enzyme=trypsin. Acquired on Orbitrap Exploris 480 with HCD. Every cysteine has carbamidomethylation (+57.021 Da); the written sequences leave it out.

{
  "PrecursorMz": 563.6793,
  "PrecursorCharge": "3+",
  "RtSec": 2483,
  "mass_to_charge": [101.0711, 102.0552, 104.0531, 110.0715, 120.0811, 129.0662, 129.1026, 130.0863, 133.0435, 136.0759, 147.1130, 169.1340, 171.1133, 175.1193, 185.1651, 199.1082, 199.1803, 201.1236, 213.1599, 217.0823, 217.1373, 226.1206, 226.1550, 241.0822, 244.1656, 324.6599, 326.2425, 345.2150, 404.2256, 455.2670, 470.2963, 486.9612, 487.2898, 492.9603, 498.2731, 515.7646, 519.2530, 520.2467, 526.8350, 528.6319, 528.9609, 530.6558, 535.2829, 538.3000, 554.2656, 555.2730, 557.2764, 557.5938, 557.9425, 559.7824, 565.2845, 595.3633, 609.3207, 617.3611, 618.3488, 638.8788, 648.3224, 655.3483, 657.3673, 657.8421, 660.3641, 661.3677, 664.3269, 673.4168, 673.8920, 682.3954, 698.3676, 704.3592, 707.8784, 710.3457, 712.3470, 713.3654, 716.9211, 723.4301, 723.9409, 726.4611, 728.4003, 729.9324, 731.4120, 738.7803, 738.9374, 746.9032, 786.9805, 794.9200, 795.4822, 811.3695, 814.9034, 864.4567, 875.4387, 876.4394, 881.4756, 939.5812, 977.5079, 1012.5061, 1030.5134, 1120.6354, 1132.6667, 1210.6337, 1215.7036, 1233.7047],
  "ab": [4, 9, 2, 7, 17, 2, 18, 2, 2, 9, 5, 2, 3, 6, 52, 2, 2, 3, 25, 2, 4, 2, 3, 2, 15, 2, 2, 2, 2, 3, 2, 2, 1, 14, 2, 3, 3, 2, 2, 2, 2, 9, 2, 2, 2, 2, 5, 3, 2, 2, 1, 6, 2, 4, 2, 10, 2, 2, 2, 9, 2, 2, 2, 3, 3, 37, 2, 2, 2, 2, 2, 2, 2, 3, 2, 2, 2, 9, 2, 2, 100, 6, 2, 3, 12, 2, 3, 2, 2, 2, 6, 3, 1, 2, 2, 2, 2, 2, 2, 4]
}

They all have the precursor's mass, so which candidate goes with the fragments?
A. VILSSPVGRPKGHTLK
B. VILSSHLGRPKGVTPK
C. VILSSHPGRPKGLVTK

B, namely VILSSHLGRPKGVTPK. b and y ions matched in the spectrum: 8 for A, 15 for B and 9 for C.

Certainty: very strong, 99%
Peak identities:
147.11: y1
244.17: y2
345.22: y3
726.46: y7
939.58: y9
470.30: y9^2
526.84: y10^2
595.36: y11^2
638.88: y12^2
682.40: y13^2
455.27: y13^3
738.94: y14^2
492.96: y14^3
795.48: y15^2
530.66: y15^3
213.16: b2
326.24: b3
723.43: b14^2
129.10: y1-H2O
130.09: y1-NH3
226.16: y2-H2O
673.89: y13-NH3^2
729.93: y14-H2O^2
185.17: a2
171.11: internal LG
199.11: internal TP
201.12: internal LS
110.07: H immonium
Apparently also in the isolation window: RAMGFFTGGNKDQTR (3+), giving y1 175.12, y3 404.23, y4 519.25, b6 710.35, y8 875.44